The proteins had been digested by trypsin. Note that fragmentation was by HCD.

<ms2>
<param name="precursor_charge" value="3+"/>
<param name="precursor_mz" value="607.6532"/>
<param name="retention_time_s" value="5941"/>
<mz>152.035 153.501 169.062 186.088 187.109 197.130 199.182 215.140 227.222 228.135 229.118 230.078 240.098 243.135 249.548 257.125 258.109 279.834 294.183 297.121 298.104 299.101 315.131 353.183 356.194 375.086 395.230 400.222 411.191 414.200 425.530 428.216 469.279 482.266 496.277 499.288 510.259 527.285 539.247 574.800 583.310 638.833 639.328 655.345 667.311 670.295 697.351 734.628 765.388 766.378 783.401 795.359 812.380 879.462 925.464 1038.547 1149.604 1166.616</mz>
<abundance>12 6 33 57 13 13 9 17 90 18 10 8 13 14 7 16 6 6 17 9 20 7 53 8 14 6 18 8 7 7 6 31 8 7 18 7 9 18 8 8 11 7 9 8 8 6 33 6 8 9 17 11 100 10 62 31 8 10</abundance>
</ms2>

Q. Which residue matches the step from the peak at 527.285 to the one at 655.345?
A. A gap of 128.060 fits glutamine (Q), residue mass 128.059.

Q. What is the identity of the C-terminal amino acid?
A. K, that is, lysine.

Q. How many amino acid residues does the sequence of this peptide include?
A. 16 residues in total.

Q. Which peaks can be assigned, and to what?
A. y2 (294.183), y3 (395.230), y4 (496.277), y5 (583.310), y6 (697.351), y7 (812.380), y8 (925.464), y9 (1038.547), y10 (1166.616), b2 (186.088), b3 (315.131), b4 (428.216), b5 (527.285), b6 (655.345), b7 (783.401), y7-17 (795.359), y10-18^2 (574.800), y11-18^2 (638.833), y11-17^2 (639.328), b2-17 (169.062), b3-18 (297.121), b3-17 (298.104), b4-17 (411.191), b5-17 (510.259), b7-18 (765.388), b7-17 (766.378), b8-17 (879.462), a4 (400.222), a5 (499.288), int EI-28 (215.140), int VQ (228.135), int ID (229.118), int DN (230.078), int QE-18 (240.098), int EI (243.135), int QQ (257.125), int QE (258.109), int VQQ (356.194), int IVQQ (469.279)

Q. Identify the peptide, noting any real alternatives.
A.
  GQEIVQQLIDNSTTFK | confident, 99%